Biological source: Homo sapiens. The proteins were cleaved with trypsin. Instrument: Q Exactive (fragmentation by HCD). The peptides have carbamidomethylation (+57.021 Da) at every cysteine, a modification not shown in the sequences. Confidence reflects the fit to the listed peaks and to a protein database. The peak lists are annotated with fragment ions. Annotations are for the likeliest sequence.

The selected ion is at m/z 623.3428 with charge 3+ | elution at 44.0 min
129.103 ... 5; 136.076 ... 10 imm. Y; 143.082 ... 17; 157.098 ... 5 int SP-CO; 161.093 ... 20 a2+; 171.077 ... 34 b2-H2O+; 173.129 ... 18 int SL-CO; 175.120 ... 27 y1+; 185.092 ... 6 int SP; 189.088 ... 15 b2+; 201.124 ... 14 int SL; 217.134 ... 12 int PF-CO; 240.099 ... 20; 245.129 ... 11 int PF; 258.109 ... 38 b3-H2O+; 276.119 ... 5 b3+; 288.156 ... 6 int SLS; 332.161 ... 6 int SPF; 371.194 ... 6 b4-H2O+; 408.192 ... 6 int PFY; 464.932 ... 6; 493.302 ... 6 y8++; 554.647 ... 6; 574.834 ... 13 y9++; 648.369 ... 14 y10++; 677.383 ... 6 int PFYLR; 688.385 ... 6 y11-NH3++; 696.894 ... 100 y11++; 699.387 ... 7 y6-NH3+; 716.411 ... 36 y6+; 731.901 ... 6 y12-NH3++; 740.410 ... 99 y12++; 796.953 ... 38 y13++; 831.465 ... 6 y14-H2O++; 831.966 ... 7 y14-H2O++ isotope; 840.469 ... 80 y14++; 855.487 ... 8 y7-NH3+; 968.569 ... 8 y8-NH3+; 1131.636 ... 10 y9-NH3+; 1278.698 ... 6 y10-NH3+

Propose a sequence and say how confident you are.
STSLSPFYLRPPSFLR
Certainty: confident

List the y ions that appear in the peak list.
y1, y6, y8, y9, y10, y11, y12, y13 and y14.